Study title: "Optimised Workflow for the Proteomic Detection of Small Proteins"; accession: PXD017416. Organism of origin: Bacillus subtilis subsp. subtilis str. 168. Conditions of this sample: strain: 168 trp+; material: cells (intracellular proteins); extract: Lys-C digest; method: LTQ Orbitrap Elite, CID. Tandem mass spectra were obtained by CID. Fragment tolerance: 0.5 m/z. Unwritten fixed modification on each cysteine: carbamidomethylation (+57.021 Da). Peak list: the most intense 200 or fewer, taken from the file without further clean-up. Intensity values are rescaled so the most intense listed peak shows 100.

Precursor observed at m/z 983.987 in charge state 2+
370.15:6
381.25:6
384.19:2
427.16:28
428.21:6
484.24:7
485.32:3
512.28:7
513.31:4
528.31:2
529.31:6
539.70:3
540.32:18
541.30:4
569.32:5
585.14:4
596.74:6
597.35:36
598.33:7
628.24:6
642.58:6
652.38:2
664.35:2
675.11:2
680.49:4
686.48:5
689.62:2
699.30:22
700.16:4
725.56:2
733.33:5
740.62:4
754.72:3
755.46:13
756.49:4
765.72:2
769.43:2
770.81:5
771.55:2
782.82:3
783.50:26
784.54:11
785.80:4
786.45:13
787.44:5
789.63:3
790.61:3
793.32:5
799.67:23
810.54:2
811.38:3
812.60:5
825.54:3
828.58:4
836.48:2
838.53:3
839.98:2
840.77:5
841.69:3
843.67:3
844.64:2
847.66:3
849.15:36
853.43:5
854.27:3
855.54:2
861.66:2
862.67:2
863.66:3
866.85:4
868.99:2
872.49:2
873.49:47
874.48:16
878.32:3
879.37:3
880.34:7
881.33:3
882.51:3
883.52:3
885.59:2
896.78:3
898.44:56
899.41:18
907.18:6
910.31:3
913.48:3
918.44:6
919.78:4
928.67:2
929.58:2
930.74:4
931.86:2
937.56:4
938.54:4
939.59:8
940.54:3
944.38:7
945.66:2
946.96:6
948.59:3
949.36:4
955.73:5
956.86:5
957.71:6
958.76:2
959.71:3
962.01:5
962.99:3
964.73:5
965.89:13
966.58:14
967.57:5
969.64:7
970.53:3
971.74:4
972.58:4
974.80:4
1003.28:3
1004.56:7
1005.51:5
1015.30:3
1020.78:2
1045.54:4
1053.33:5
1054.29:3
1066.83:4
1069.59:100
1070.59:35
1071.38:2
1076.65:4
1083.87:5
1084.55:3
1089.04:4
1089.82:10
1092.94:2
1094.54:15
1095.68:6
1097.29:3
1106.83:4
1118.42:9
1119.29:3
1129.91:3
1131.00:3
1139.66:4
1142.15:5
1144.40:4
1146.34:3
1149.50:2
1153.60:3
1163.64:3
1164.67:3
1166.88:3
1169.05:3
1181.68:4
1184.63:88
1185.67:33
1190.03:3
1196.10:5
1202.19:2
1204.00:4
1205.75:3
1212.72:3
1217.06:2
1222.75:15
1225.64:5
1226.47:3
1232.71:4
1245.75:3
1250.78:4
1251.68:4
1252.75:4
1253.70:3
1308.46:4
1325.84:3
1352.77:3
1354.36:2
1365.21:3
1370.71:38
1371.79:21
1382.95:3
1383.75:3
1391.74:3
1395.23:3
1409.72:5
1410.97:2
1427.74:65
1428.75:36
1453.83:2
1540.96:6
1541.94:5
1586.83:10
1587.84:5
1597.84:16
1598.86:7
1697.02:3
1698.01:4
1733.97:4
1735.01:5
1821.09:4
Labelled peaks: 381.25 y_3 +FSK, 528.31 y_4 +F, 699.30 y_7 +GGG, 786.45 y_8 +S, 873.49 y_9 +S, 972.58 y_10 +V, 1069.59 y_11 +P, 1184.63 y_12 +D, 1370.71 y_13 +W, 1427.74 y_14 +G, 1597.84 y_16 +GL, 799.67 y_16++, 849.15 y_17++ +V, 427.16 b_4, 540.32 b_5 +L, 597.35 b_6 +G, 783.50 b_7 +W, 898.44 b_8 +D, 1094.54 b_10 +PV, 1181.68 b_11 +S, 1586.83 b_16, 1733.97 b_17 +F, 769.43 y_8-NH3, 1409.72 y_14-H2O, 1076.65 b_10-H2O, 1163.64 b_11-H2O, 755.46 a_7, 428.21 b_4 iso1, 541.30 b_5 iso1, 598.33 b_6 iso1, 700.16 y_7 iso1, 784.54 b_7 iso1, 787.44 y_8 iso1, 874.48 y_9 iso1, 899.41 b_8 iso1, 1070.59 y_11 iso1, 1095.68 b_10 iso1, 1185.67 y_12 iso1, 1371.79 y_13 iso1, 1428.75 y_14 iso1, 1587.84 b_16 iso1, 1598.86 y_16 iso1, 1735.01 b_17 iso1
Sequence: [Delta:H(2)C(2)]-LMVGLGWDPVSSGGGFFSK
Probability correct: 0.90
Modified residues: an acetaldehyde adduct on the N-terminus | Species: Bacillus subtilis